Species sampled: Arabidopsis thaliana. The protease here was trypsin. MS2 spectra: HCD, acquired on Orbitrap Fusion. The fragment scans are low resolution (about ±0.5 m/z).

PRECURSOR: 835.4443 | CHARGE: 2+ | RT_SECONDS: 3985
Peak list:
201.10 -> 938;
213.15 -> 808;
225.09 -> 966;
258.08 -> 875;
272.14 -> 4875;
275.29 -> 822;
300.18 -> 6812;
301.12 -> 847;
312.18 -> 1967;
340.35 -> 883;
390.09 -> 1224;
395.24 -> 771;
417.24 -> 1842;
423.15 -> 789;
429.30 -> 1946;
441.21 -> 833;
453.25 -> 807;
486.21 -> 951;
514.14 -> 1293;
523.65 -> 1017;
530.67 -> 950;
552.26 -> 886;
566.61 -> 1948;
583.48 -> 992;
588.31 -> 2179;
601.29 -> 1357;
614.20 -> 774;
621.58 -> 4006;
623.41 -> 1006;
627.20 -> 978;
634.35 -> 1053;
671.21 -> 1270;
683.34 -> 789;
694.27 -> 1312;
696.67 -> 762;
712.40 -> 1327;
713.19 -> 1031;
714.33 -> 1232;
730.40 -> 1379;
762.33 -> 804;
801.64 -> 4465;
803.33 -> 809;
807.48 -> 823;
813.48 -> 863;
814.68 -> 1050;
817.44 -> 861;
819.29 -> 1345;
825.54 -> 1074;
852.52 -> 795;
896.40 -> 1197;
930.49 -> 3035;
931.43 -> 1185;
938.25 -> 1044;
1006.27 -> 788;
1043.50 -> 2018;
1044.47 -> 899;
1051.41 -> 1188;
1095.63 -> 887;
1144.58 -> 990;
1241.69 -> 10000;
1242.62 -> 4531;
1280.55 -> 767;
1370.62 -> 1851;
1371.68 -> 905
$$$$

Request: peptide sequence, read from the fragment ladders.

A precursor at m/z 835.4443 with charge 2+ means a neutral mass of 1668.874 Da.

With water plus a proton (19.018) as the starting point, the y ladder from the C-terminus reads:
y2 275.29: +256.27 = a mass that would fit K/Q + K/Q
y4 417.24: +141.95 = a mass that would fit A + A
y6 601.29: +184.05 = maybe A + L/I, or P + S; order not shown
y7 730.40: +129.11 = E
y8 801.64: +71.24 = A
y9 930.49: +128.85 = E
y10 1043.50: +113.01 = L/I
y11 1144.58: +101.08 = T
y12 1241.69: +97.11 = P
y13 1370.62: +128.93 = E
Taking the last y ion from MH+ leaves 299.26 = maybe L/I + W; order not shown

Reading the b ions from the N-terminus, with a proton (1.007) as the start:
b2 300.18: +299.17 = maybe L/I + W; order not shown
b3 429.30: +129.12 = E
b5 627.20: +197.90 = maybe P + T, or V + V; order not shown

Putting the steps together: {299.17}EPTLEAE{184.05}{141.95}{256.27}. This is not a full sequence. I and L are not distinguished.

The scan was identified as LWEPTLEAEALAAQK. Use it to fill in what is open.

Gap 299.17 -> LW (299.163)
Gap 184.05 -> AL (184.121)
Gap 141.95 -> AA (142.074)
Gap 256.27 -> QK (256.154)
Its calculated mass is 1668.872 Da, and the precursor gives 1668.874.

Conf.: 99%
Peak identities: 275.29 y2, 417.24 y4, 601.29 y6, 730.40 y7, 801.64 y8, 930.49 y9, 1043.50 y10, 1144.58 y11, 1241.69 y12, 621.58 y12^2, 1370.62 y13, 300.18 b2, 429.30 b3, 627.20 b5, 852.52 b7-NH3, 272.14 a2, 712.40 a6 or y7-H2O, 931.43 y9 iso1, 1044.47 y10 iso1, 1242.62 y12 iso1, 1371.68 y13 iso1